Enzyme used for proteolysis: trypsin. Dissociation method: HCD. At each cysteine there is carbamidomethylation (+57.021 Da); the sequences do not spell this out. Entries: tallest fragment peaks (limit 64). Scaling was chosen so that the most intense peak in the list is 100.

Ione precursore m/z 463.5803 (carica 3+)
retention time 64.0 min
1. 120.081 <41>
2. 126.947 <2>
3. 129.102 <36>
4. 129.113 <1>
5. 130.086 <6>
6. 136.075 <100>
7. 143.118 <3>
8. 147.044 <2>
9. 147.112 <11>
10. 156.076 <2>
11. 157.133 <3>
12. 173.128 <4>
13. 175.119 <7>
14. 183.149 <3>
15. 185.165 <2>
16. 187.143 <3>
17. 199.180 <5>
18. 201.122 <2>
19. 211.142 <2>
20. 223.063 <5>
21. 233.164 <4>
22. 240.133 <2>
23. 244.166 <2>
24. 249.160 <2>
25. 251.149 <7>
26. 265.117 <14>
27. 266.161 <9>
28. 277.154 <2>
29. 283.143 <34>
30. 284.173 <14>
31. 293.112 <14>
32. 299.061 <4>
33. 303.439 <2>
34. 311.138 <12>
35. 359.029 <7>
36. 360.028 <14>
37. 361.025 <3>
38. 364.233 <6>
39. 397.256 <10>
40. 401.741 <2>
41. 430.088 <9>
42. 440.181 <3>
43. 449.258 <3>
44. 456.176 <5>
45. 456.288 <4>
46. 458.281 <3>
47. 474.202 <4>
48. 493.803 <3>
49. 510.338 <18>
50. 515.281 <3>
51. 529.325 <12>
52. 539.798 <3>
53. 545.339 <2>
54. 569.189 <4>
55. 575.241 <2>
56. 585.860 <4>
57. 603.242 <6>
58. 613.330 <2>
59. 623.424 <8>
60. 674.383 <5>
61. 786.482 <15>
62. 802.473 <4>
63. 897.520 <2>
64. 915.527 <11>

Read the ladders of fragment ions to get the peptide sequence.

With a charge of 3+, the precursor at m/z 463.5803 amounts to 1387.719 Da as a neutral molecule.

y series, C-terminal end first, starting from the mass of water plus a proton (19.018):
y1 147.112: +128.094 = K
y2 284.173: +137.061 = H
y3 397.256: +113.083 = L/I
y4 510.338: +113.082 = L/I
y5 623.424: +113.086 = L/I
y6 786.482: +163.058 = Y
y7 915.527: +129.045 = E
Between the last y ion and the whole peptide (MH+): 473.20 = an unread stretch

The b ions, taken from the N-terminus, build up from a proton (1.007):
b2 311.138: +310.131 = possibly F + Y (order not shown)
b3 474.202: +163.064 = Y
b4 603.242: +129.040 = E

From these steps alone: [310.131 Da]YEYLLLHK. Any L could be I.

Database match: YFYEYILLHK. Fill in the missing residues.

310.131: YF, 310.132 by calculation
The peptide's calculated mass is 1387.718 Da.

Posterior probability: 99%
Annotation:
  136.075 Y immonium
  120.081 F immonium
  129.102 y_1-H2O
  283.143 a_2
  510.338 y_4
  786.482 y_6
  293.112 internal-YE
  265.117 internal-YE-CO
  284.173 y_2
  311.138 b_2
  147.112 y_1
  915.527 y_7
  397.256 y_3
  266.161 y_2-H2O
  623.424 y_5
  251.149 internal-LH
  603.242 b_4
  364.233 internal-LLH
  130.086 y_1-NH3
  456.176 internal-YEY
  474.202 b_3
  449.258 y_7-H2O++
  539.798 y_8++
  440.181 internal-FYE
  613.330 y_9++
  897.520 y_7-H2O
  277.154 internal-YI
  249.160 internal-YI-CO